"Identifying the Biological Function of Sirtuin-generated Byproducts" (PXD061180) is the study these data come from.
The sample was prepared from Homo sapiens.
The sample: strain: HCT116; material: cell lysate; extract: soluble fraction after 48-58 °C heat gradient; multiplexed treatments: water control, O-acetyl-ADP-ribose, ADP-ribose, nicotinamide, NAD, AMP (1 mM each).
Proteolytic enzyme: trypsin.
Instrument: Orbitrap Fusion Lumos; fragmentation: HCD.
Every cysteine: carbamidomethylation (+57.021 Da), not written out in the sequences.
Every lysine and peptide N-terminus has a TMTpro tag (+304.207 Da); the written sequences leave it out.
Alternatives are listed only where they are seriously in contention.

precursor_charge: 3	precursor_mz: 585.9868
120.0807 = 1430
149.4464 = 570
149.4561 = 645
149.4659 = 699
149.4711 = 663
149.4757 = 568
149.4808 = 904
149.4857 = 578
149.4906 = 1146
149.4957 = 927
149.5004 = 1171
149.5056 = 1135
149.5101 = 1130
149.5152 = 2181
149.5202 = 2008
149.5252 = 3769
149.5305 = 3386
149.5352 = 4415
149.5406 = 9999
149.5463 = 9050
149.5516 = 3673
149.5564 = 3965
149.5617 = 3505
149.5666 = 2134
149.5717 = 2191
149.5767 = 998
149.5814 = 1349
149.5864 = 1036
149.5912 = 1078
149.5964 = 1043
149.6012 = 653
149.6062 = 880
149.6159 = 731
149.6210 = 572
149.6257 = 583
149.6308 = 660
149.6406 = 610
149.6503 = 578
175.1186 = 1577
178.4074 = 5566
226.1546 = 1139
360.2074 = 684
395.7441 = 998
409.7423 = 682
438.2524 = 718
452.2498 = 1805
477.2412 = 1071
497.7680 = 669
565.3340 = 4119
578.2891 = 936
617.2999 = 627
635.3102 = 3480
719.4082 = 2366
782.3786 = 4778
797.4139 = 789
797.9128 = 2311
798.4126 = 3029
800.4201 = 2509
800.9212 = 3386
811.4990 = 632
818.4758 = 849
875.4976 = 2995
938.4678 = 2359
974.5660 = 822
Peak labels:
ion	m/z
y1 +R	175.12
y5	477.24
y6 +T	578.29
y7 +G	635.31
y8 +F	782.38
y10 +GV	938.47
b1 +M[Oxidation]	452.25
b2 +L	565.33
b4 +PG	719.41
b5 +V	818.48
b6 +G	875.50
b7 +V	974.57
y7-H2O	617.30
b6-CH4SO	811.50
immonium F	120.08
Match: M[Oxidation]LPGVGVFGTGSSAR, probability 0.99
Modifications: oxidation on M1
Calculated monoisotopic mass: 1754.9310 Da
Precursor error: +4.3 ppm
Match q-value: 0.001
Protein match: Glucose-fructose oxidoreductase domain-containing protein 2 (GFOD2, Q3B7J2)
Protein positions: 3-17
Protein's organism: Homo sapiens
Measured neutral mass: 1754.939 Da
Stretches of unproven order: P3-G4, G11-A14